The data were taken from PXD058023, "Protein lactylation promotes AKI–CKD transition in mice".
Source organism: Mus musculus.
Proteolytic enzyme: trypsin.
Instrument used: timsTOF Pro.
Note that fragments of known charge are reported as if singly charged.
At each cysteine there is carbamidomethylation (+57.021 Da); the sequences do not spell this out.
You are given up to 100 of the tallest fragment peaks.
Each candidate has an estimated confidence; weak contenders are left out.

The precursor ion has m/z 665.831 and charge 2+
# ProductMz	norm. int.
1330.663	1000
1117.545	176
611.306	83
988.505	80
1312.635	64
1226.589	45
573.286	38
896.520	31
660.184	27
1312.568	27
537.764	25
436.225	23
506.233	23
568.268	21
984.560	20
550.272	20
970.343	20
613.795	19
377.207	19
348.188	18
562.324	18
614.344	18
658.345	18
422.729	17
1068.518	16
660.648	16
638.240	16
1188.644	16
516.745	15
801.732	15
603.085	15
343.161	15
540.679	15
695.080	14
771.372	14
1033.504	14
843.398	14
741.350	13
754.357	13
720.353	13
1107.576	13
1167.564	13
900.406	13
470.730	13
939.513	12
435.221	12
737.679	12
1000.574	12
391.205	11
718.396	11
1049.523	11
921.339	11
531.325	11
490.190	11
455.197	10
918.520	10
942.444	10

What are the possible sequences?
NVEYK[hydroxyisobutyryl]SFETK
Confidence in the match: fairly high, 90%
Alternatives: none close

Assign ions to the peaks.
y3 377.207 | y5 611.306 | y7 988.505 | y8 1117.545 | b3 343.161 | b4 506.233 | b5 720.353 | y8-H2O^2 550.272 | precursor 1330.663

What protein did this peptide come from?
Schlafen family member 1 (Slfn1, Q9Z0I7), residues 196 to 205 (other genes whose proteins hold it: 1).